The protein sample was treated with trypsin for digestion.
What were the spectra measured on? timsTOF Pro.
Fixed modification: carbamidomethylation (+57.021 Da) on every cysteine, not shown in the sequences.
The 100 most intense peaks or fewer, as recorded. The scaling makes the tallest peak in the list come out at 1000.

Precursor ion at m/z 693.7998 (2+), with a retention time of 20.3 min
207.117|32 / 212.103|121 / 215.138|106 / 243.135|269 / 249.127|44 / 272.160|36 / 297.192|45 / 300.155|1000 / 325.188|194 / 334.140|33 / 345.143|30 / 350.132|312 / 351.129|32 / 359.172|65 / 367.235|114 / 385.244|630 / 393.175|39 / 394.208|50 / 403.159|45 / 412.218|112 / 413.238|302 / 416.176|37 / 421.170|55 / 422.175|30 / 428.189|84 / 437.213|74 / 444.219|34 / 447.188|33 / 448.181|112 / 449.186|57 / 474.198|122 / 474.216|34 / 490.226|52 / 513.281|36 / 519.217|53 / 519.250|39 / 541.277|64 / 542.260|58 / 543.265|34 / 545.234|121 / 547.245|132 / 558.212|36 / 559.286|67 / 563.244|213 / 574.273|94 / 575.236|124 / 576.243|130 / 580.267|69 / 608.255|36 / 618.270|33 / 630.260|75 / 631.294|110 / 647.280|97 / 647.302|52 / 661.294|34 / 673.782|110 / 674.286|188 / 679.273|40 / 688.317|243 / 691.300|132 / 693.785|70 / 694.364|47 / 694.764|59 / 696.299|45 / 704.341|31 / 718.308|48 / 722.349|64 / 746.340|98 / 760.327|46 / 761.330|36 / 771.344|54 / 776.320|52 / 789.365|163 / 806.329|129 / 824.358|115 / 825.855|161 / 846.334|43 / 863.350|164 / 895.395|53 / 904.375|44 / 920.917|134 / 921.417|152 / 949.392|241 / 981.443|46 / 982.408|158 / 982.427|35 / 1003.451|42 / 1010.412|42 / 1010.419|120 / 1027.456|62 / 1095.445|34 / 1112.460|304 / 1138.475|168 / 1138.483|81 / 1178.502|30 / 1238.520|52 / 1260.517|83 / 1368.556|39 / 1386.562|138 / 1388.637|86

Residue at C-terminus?
M, that is, methionine.

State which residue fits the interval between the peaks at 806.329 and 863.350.
The gap comes to 57.021. The residue that fits is glycine (G), residue mass 57.021.

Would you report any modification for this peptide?
None.

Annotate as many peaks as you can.
350.132  b3
563.244  b6
863.350  b9
691.300  b7
806.329  b8
474.198  b5-18
545.234  b6-18
1010.419  b10
824.358  y7
448.181  QDGF internal
1138.483  b11
359.172  y3-18
449.186  QDGF internal M+1
421.170  b4
895.395  y8
403.159  b4-18
696.299  y6
249.127  y2
679.273  y6-17
393.175  a4
982.427  a10
334.140  FDA internal
422.175  b4 M+1

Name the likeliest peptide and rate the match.
SFDAAAQDGFQVM 99%